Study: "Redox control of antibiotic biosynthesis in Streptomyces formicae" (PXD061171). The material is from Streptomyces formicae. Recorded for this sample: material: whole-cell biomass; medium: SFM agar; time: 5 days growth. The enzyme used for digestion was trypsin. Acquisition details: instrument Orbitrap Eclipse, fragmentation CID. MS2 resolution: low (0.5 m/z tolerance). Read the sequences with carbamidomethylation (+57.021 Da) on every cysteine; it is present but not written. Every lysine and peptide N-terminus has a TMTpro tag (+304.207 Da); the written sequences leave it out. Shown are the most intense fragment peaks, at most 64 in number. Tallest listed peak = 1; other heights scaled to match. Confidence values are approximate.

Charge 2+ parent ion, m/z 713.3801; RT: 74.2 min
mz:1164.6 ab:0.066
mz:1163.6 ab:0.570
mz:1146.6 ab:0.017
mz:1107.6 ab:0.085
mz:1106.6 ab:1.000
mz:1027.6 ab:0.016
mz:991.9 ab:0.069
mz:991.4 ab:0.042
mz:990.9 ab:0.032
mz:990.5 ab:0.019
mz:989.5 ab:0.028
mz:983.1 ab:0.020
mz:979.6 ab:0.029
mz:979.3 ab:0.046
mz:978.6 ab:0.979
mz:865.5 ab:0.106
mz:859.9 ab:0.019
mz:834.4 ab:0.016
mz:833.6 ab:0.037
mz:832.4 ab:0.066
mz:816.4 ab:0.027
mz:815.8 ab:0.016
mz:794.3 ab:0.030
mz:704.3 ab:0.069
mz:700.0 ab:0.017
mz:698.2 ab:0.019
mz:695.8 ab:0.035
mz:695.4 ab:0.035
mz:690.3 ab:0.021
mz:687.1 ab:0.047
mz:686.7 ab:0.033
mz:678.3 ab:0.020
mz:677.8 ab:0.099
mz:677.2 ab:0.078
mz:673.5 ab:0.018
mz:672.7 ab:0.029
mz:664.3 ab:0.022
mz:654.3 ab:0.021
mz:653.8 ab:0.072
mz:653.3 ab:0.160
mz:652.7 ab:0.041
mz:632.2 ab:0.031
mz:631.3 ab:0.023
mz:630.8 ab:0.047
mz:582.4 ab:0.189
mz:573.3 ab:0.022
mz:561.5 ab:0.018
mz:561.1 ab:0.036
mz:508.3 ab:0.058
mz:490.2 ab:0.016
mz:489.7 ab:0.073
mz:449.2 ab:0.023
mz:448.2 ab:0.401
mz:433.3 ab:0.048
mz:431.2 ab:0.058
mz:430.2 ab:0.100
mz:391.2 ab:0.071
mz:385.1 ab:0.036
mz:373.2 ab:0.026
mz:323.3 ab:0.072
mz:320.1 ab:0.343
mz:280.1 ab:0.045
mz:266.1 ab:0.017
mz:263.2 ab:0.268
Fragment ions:
263.2: y2+
320.1: y3+
430.2: y4-H2O+
448.2: y4+
794.3: b5+
865.5: b6+
978.6: b7+
1106.6: b8+
1107.6: b8+ iso1
1146.6: b9-NH3+
1163.6: b9+
1164.6: b9+ iso1
Peptide: TATTDAIQGPF 99%
Molecular formula: C57[13C]7H101N13[15N]2O21 | Calculated monoisotopic mass: 1424.7472 Da | Error: -1.1 ppm | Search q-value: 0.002 | Species: Streptomyces formicae | Neutral mass: 1424.746 Da | Cleavage: one end was not made by the enzyme